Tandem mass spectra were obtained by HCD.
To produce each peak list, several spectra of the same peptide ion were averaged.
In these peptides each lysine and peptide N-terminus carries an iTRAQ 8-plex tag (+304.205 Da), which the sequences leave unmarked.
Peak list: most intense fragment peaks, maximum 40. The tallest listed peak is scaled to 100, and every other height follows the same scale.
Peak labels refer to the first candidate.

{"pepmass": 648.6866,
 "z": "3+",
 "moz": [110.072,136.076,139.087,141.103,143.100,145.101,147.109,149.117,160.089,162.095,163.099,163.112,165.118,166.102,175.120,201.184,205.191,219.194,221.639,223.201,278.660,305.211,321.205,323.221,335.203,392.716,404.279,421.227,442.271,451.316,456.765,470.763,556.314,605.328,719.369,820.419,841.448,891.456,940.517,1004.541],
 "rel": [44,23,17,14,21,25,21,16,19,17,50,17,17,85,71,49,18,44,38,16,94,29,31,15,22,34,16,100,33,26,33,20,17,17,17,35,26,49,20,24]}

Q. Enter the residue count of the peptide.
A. A total of 15 residues.

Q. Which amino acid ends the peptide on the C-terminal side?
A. R, arginine.

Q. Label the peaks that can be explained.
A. y1 +R 175.120, y5 605.328, y6 +N 719.369, y7 +T 820.419, y8 +A 891.456, y9 +I 1004.541, b1 +H 442.271, b1^2 221.639, b2 +N 556.314, b2^2 278.660, b3^2 +I 335.203, b4^2 +D 392.716, b5 +G 841.448, b5^2 421.227, b6 +V 940.517, b6^2 470.763, immonium H 110.072, cleaved tag 305.211

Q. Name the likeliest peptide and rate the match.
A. {"HNIDGVIATNTTLDR": "almost certain"}

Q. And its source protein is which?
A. Dihydroorotate dehydrogenase (quinone) (pyrD, P0A7E1), residues 237 to 251.